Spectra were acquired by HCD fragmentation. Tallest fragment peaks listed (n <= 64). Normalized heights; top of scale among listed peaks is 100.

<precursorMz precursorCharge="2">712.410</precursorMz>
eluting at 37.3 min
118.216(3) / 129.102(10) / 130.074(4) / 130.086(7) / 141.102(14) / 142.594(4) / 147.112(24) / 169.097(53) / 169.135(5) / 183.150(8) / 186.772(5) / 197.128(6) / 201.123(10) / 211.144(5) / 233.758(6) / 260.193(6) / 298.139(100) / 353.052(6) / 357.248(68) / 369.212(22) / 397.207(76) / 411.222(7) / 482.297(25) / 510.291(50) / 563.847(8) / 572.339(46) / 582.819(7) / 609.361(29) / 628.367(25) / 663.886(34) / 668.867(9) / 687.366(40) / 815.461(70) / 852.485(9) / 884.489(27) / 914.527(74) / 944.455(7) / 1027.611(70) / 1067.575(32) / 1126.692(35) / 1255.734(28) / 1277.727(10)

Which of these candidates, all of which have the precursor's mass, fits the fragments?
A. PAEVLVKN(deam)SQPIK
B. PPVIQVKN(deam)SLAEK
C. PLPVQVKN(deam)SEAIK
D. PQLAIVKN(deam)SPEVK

A, sequence PAEVLVKN(deam)SQPIK. Ion matches (b and y): 22 for A, 3 for B, 6 for C and 3 for D.

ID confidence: secure, 99%
Annotation:
ion	m/z
y1	147.11
y2	260.19
y3	357.25
y5	572.34
y6	687.37
y7	815.46
y8	914.53
y9	1027.61
y10	1126.69
y10²⁺	563.85
y11	1255.73
y11²⁺	628.37
y12²⁺	663.89
b2	169.10
b3	298.14
b4	397.21
b5	510.29
b6	609.36
b8	852.49
b10	1067.58
b11²⁺	582.82
b12	1277.73
y1-H2O	129.10
y1-NH3	130.09
a2	141.10
a4	369.21
a5	482.30
PI-CO internal	183.15
PI internal	211.14